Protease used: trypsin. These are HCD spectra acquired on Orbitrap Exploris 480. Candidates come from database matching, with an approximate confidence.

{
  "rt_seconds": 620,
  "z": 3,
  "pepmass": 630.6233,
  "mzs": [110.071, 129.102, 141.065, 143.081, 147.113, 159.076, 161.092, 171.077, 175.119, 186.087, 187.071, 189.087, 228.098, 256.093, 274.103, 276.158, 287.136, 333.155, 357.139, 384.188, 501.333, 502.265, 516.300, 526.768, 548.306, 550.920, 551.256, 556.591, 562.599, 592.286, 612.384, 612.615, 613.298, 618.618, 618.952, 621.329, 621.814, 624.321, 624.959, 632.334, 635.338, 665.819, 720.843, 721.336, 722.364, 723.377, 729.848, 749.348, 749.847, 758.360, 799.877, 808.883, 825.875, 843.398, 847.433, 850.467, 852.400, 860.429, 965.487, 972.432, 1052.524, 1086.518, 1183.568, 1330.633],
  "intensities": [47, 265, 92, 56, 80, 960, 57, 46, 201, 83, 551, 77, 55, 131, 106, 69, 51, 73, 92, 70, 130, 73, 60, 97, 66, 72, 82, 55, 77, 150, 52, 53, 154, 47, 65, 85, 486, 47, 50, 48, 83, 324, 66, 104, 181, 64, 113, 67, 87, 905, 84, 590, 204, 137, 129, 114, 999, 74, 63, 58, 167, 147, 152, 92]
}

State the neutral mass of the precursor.
Result 1888.848 Da; calc: (m/z − 1.00728) × 3.

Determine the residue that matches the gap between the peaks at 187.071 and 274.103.
Taking the difference yields 87.032, in agreement with serine (S), residue mass 87.032.

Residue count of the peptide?
Peptide length = 18 residues.

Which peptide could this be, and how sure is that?
DASTGQFMSDKSSGSKEK [secure, 99%]

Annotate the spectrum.
147.11 y1; 276.16 y2; 548.31 y5; 635.34 y6; 722.36 y7; 850.47 y8; 965.49 y9; 1052.52 y10; 526.77 y10^2+; 1183.57 y11; 592.29 y11^2+; 1330.63 y12; 665.82 y12^2+; 729.85 y13^2+; 758.36 y14^2+; 808.88 y15^2+; 852.40 y16^2+; 187.07 b2; 274.10 b3; 129.10 y1-H2O; 720.84 y13-H2O^2+; 721.34 y13-NH3^2+; 749.35 y14-H2O^2+; 749.85 y14-NH3^2+; 799.88 y15-H2O^2+; 843.40 y16-H2O^2+; 256.09 b3-H2O; 357.14 b4-H2O; 159.08 a2; 161.09 int. ST-CO; 171.08 int. ST-H2O; 186.09 int. GQ; 189.09 int. ST; 287.14 int. TGQ; 333.16 int. GQF